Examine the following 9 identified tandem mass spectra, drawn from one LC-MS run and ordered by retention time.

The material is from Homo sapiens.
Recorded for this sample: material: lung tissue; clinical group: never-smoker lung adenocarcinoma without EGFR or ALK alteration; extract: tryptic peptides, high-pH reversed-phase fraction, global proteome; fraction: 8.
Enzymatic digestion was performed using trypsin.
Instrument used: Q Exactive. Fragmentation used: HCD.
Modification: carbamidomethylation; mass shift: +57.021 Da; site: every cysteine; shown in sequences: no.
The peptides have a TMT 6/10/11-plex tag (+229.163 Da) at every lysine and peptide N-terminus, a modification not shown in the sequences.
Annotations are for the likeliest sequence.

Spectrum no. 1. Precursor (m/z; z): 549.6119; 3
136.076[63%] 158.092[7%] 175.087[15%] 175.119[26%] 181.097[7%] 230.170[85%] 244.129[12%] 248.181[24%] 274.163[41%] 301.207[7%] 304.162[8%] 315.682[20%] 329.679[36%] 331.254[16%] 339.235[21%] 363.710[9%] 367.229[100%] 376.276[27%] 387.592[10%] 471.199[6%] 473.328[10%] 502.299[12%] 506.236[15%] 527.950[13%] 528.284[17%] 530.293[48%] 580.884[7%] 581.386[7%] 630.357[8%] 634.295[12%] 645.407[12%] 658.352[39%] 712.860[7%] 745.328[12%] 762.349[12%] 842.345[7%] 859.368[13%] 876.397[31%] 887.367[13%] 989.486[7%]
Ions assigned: 136.076: imm(Y) | 158.092: y1-NH3 | 175.119: y1 | 230.170: whole tag | 304.162: y2 | 329.679: b3 2+ | 339.235: a1 | 367.229: b1 | 502.299: a2 | 506.236: y3 | 530.293: b2 | 630.357: a3 | 634.295: y4 | 658.352: b3 | 745.328: y5-NH3 | 762.349: y5 | 859.368: y6-NH3 | 876.397: y6 | 989.486: y7
Best hit: HYQINQQW(ox)ER
Confidence: 90%
Could also be: none
Calculated mass: 1645.8164 Da; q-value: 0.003; Organism: Homo sapiens

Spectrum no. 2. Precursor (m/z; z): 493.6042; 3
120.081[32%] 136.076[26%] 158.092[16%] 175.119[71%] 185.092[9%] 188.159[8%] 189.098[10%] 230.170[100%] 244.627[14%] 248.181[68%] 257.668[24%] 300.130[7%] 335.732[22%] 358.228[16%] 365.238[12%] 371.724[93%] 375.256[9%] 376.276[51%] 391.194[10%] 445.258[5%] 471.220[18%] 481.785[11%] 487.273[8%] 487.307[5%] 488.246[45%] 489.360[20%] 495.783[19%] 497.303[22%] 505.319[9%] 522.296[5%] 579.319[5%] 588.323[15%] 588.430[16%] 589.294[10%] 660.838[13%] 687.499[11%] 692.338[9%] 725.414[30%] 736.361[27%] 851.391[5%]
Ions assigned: 120.081: imm(F) | 158.092: y1-NH3 | 175.119: y1 | 185.092: int. PS | 230.170: whole tag | 244.627: y4 2+ | 257.668: b2 2+ | 358.228: b1 | 371.724: b4 2+ | 391.194: y3 | 445.258: b5 2+ | 471.220: y4-NH3 | 488.246: y4 | 495.783: b6 2+ | 497.303: b2-NH3 | 589.294: y5 | 725.414: b4-NH3 | 736.361: y6 | 851.391: y7
Best hit: QRIDFTPSER via the M+1 peak
Confidence: 99%
Could also be: none
Calculated mass: 1476.7888 Da; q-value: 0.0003; Organism: Homo sapiens

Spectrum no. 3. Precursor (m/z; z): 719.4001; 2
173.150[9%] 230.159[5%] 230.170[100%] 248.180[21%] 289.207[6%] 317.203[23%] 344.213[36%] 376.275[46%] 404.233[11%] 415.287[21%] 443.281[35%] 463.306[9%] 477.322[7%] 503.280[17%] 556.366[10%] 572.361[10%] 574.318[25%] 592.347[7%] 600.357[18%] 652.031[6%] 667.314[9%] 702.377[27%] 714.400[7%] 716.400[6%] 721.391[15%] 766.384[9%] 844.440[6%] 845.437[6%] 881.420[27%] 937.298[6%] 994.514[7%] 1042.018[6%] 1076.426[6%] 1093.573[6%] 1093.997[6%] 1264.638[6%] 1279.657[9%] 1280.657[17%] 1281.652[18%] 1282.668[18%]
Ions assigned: 230.170: whole tag | 344.213: b1 | 376.275: y1 | 415.287: a2 | 443.281: b2 | 463.306: y2 | 556.366: b3 | 592.347: y3 | 716.400: b4 | 721.391: y4 | 845.437: b5 | 881.420: y5 | 994.514: y6 | 1093.573: y7
Best hit: NVICEESK via the M+1 peak
Confidence: 90%
Could also be: none
Calculated mass: 1435.7747 Da; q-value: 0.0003; Organism: Homo sapiens

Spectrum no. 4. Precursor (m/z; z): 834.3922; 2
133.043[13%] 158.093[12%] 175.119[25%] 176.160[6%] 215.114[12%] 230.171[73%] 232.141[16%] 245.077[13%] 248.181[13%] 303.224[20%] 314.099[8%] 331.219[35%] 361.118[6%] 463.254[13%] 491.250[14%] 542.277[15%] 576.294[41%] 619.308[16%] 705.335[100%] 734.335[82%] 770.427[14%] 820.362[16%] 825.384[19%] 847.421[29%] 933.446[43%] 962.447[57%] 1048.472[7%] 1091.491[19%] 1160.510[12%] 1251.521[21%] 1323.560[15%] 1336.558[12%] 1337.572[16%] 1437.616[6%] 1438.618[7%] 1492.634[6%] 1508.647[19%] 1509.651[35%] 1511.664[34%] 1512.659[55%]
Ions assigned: 133.043: imm(C(cam)) | 158.093: y1-NH3 | 175.119: y1 | 215.114: y2-NH3 | 230.171: whole tag | 232.141: y2 | 245.077: int. DE | 303.224: a1 | 331.219: b1 | 361.118: int. ECA | 463.254: a2 | 491.250: b2 | 576.294: y5 | 619.308: b3 | 705.335: y6 | 734.335: b4 | 820.362: y7 | 825.384: prec-NH3 2+ | 847.421: b5 | 933.446: y8 | 962.447: b6 | 1048.472: y9 | 1091.491: b7 | 1251.521: b8 | 1336.558: y11 | 1337.572: y11 isotope
Best hit: TCQDIDECALGR via the M+1 peak
Confidence: 99%
Could also be: none
Calculated mass: 1665.7653 Da; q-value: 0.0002; Organism: Homo sapiens

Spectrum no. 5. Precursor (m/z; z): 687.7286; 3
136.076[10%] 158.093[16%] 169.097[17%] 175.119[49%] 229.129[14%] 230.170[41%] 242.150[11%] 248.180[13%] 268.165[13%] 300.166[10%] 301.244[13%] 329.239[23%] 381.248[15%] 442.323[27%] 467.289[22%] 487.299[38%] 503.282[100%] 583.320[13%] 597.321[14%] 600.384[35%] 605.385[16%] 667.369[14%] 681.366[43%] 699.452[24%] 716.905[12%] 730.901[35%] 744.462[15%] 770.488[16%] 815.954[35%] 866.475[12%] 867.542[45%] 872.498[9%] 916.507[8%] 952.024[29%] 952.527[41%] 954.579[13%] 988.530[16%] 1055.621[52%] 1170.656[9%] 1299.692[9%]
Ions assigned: 136.076: imm(Y) | 158.093: y1-NH3 | 169.097: int. PA | 175.119: y1 | 229.129: y2-NH3 | 230.170: whole tag | 242.150: int. GLA | 268.165: int. PAV | 300.166: y3-NH3 | 301.244: a1 | 329.239: b1 | 381.248: b4 2+ | 442.323: b2 | 487.299: y5 | 503.282: b6 2+ | 597.321: b8 2+ | 600.384: y6 | 605.385: b3 | 681.366: b10 2+ | 699.452: y7 | 730.901: b11 2+ | 744.462: b4-NH3 | 770.488: y8 | 815.954: b13 2+ | 866.475: y16 2+ | 867.542: y9 | 872.498: b14 2+ | 954.579: y10 | 988.530: b6-NH3 | 1055.621: y11 | 1170.656: y12 | 1299.692: y13
Best hit: VLYREDTSPAVLGLAAR via the M+1 peak
Confidence: 99%
Could also be: none
Calculated mass: 2059.1629 Da; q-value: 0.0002; Organism: Homo sapiens

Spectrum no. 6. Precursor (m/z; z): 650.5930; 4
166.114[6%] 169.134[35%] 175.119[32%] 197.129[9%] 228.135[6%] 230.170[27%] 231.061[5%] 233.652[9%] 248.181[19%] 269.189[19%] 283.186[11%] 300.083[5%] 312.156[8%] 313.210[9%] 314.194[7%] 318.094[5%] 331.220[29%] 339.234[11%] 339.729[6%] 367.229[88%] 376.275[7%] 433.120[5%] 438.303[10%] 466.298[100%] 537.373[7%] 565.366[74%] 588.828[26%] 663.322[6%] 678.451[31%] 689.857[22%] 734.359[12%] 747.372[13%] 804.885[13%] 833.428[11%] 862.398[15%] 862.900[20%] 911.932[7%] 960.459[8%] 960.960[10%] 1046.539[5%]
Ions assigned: 166.114: y2 2+ | 169.134: int. PV-CO | 175.119: y1 | 197.129: int. PV | 228.135: int. LN | 230.170: whole tag | 231.061: int. DD | 233.652: b2 2+ | 283.186: b3 2+ | 300.083: int. DDS-H2O | 312.156: int. PVD | 313.210: y2-H2O | 314.194: y2-NH3 | 318.094: int. DDS | 331.220: y2 | 339.234: a1 | 339.729: b4 2+ | 367.229: b1 | 433.120: int. DDDS | 438.303: a2 | 466.298: b2 | 537.373: a3 | 565.366: b3 | 588.828: y10 2+ | 663.322: y5-NH3 | 678.451: b4 | 689.857: y12 2+ | 734.359: y6-NH3 | 747.372: y13 2+ | 804.885: y14 2+ | 833.428: y7-NH3 | 862.398: y15 2+ | 862.900: y15 2+ isotope | 911.932: y16 2+ | 960.459: y17 2+ | 960.960: y17 2+ isotope | 1046.539: y9-NH3
Best hit: HVVLPVDDDSDLNVVASFDRR via the M+2 peak
Confidence: 99%
Could also be: none
Calculated mass: 2596.3448 Da; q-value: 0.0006; Organism: Homo sapiens

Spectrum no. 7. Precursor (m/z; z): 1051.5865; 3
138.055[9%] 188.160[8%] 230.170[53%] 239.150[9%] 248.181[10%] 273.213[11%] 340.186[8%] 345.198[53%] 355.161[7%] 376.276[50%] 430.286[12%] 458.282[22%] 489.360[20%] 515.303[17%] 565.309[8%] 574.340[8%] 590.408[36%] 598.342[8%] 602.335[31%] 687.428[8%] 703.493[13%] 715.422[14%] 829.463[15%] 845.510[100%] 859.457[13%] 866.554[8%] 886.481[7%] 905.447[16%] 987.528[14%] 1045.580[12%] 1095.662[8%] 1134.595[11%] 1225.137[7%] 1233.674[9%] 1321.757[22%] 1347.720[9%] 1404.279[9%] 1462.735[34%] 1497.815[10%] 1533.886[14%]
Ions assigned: 230.170: whole tag | 340.186: int. IPE | 345.198: b1 | 355.161: int. PEQ | 376.276: y1 | 430.286: a2 | 458.282: b2 | 489.360: y2 | 515.303: b3 | 574.340: a4 | 590.408: y3 | 602.335: b4 | 687.428: a5 | 703.493: y4 | 715.422: b5 | 829.463: b6 | 845.510: y12 2+ | 859.457: b14 2+ | 866.554: y5 | 886.481: b7 | 987.528: b8 | 1045.580: prec-NH3 3+ | 1095.662: y7 | 1134.595: b9 | 1225.137: b20 2+ | 1233.674: b10 | 1321.757: y9 | 1347.720: b11 | 1404.279: y23 2+ | 1462.735: b12
Best hit: DLGSLNGTFVNDVRIPEQTYITLK via the M+1 peak
Confidence: 99%
Could also be: none
Calculated mass: 3150.7331 Da; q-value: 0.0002; Organism: Homo sapiens

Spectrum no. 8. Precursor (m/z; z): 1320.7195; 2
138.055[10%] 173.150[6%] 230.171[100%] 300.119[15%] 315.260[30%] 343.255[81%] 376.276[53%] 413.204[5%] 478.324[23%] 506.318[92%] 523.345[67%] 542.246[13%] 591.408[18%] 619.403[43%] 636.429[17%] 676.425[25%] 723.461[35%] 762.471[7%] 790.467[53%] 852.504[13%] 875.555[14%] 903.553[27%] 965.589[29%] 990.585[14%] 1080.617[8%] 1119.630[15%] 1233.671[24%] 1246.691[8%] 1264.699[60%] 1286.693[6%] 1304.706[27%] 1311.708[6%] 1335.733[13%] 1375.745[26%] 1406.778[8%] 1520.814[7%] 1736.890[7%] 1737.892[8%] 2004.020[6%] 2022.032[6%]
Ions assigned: 230.171: whole tag | 300.119: int. PSD | 315.260: a1 | 343.255: b1 | 376.276: y1 | 413.204: int. PSDL | 478.324: a2 | 506.318: b2 | 523.345: y2 | 542.246: int. PSDLE | 591.408: a3 | 619.403: b3 | 636.429: y3 | 676.425: b4 | 723.461: y4 | 762.471: a5 | 790.467: b5 | 852.504: y5 | 875.555: a6 | 903.553: b6 | 965.589: y6 | 990.585: b7 | 1080.617: y7 | 1119.630: b8 | 1233.671: b9 | 1246.691: y9-H2O | 1264.699: y9 | 1286.693: b10-H2O | 1304.706: b10 | 1311.708: prec-NH3 2+ | 1335.733: y10 | 1375.745: b11 | 1406.778: y11 | 1520.814: y12 | 1736.890: y14 | 1737.892: y14 isotope | 2004.020: b17
Best hit: LYIGNLSENAAPSDLESIFK via the M+1 peak
Confidence: 99%
Could also be: none
Calculated mass: 2638.4260 Da; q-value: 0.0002; Organism: Homo sapiens

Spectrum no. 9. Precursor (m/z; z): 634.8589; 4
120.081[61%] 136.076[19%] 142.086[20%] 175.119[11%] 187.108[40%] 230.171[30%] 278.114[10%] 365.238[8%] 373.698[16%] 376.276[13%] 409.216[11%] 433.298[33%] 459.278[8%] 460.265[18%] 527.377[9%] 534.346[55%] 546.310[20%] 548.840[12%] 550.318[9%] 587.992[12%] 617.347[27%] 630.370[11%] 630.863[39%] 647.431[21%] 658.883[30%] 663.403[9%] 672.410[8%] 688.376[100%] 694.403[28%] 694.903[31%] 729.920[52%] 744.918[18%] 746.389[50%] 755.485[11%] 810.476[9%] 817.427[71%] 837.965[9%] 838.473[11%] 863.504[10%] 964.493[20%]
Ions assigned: 120.081: imm(F) | 136.076: imm(Y) | 175.119: y1 | 230.171: whole tag | 278.114: int. GYG | 459.278: b3 | 546.310: b4 | 617.347: b5 | 746.389: b6 | 817.427: b7 | 964.493: b8
Best hit: GATSAEAFLAAGYGVLFLYRAR via the M+3 peak
Confidence: 90%
Could also be: none
Calculated mass: 2532.3692 Da; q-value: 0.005; Organism: Homo sapiens